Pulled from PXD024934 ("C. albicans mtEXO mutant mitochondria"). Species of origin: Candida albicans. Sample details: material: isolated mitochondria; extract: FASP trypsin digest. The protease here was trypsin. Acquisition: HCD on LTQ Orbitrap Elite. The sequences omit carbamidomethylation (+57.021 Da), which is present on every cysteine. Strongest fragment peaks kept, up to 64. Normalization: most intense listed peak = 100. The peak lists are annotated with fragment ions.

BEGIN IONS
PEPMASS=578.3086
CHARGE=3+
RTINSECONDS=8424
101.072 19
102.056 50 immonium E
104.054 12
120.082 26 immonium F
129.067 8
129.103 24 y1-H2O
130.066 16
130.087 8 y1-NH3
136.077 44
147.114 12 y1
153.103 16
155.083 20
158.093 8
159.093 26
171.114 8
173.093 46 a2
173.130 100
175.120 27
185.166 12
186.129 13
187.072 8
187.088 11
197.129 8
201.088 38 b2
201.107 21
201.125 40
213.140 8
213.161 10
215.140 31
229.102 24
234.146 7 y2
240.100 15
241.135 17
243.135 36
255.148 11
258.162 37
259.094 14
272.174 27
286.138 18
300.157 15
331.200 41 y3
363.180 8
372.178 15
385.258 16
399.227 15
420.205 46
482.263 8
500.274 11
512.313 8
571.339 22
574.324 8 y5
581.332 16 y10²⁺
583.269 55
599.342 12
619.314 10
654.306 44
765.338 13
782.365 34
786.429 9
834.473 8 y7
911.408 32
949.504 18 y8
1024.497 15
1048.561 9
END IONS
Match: AELEEIVDFLKDPSK
Confidence: 0.99
Modifications: none
Elemental formula: C78H125N17O27
Precursor error: +6.3 ppm
Share of listed intensity explained: 22%
Backbone bonds with an ion: 8 of 14
Protein: I-AAA protease (YME1, A0A1D8PME0)
Protein positions: 235-249
Taxon: Candida albicans
Observed mass: 1731.904 Da
Order taken from the database: A1-E2, L3-E5, I6-V7, F9-L10, K11-D12